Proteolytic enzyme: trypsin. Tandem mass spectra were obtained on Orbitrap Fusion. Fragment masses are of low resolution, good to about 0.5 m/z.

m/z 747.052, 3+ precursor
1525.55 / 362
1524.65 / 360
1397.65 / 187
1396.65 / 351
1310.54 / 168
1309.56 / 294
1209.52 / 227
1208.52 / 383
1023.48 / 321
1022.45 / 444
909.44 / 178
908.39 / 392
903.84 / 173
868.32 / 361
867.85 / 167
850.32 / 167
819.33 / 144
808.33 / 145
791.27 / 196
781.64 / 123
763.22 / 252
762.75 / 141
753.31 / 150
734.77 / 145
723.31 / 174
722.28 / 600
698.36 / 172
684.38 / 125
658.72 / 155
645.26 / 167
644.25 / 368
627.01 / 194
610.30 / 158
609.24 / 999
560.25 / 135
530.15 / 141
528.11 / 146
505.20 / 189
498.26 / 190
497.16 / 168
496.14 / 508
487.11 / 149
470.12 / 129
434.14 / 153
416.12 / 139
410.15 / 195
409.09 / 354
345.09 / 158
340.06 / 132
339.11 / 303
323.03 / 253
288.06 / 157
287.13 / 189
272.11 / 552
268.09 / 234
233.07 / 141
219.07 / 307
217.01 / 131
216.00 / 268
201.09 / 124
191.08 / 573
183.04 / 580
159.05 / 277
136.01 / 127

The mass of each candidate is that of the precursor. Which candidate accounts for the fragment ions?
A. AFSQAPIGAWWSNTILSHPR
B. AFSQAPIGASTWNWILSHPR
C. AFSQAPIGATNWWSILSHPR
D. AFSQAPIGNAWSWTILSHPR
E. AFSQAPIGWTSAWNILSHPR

Answer: B, AFSQAPIGASTWNWILSHPR. b and y ion matches: 15 for A, 19 for B, 16 for C, 14 for D and 15 for E.

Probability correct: 0.99
Labelled peaks:
* 609.24 = y5
* 722.28 = y6
* 191.08 = a2
* 272.11 = y2
* 496.14 = y4
* 1022.45 = y8
* 908.39 = y7
* 1208.52 = y9
* 1525.55 = y13 isotope
* 868.32 = y15 2+
* 1524.65 = y13
* 409.09 = y3
* 1396.65 = y11
* 1023.48 = y8 isotope
* 219.07 = b2
* 1309.56 = y10
* 159.05 = Imm-W
* 763.22 = y13 2+
* 1209.52 = y9 isotope
* 505.20 = b5
* 1397.65 = y11 isotope
* 909.44 = y7 isotope
* 723.31 = y6 isotope
* 903.84 = y16 2+
* 1310.54 = y10 isotope
* 497.16 = y4 isotope
* 610.30 = y5 isotope
* 434.14 = b4
* 487.11 = b5-H2O
* 734.77 = y12 2+
* 819.33 = y14 2+
* 416.12 = b4-H2O
* 201.09 = b2-H2O